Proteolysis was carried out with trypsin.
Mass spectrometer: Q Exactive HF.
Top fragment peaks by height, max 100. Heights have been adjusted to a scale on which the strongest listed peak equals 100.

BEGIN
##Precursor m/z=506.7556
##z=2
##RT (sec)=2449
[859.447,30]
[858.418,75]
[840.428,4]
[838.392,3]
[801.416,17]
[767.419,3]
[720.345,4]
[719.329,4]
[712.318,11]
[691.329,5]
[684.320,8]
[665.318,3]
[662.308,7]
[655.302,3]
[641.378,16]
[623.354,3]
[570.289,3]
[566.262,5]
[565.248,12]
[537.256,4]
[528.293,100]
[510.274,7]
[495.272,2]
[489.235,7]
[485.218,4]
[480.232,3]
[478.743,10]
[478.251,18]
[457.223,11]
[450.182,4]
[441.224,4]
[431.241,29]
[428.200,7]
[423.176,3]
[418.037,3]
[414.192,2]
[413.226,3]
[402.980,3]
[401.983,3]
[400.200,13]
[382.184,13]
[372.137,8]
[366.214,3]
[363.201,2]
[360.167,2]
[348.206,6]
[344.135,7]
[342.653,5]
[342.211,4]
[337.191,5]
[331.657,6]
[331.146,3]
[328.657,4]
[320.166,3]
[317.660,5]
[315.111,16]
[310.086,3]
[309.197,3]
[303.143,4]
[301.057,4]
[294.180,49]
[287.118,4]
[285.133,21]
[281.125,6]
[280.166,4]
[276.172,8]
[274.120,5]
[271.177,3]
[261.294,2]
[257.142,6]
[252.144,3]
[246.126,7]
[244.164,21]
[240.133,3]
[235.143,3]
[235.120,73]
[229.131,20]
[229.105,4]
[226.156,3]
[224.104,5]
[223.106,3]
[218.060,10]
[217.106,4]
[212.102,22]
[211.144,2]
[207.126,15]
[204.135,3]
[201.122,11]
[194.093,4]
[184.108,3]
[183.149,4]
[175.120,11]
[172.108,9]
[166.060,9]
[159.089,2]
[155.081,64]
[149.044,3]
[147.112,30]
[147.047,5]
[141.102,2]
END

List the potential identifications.
GPGC(+57.02)LPHFK
P(correct): 99%

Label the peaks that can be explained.
147.11 y1; 155.08 b2; 183.15 int LP-CO; 184.11 a3; 194.09 b3-H2O; 207.13 int PH-CO; 211.14 int LP; 212.10 b3; 218.06 int GC(+57.02); 235.12 int PH; 246.13 int C(+57.02)L-CO; 257.14 int HF-CO; 274.12 int C(+57.02)L; 276.17 y2-H2O; 285.13 int HF; 294.18 y2; 315.11 int PGC(+57.02); 331.15 int GC(+57.02)L; 360.17 b7^2+; 372.14 b4; 431.24 y3; 457.22 a5; 478.25 y8^2+; 485.22 b5; 495.27 int LPHF; 528.29 y4; 641.38 y5; 662.31 int PGC(+57.02)LPH; 719.33 b7; 801.42 y6; 858.42 y7

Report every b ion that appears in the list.
b2, b3, b4, b5 and b7.

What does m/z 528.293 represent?
The identity of the m/z 528.293 peak is y4: the last 4 residues (PHFK), charge 1+.

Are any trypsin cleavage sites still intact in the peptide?
No missed sites.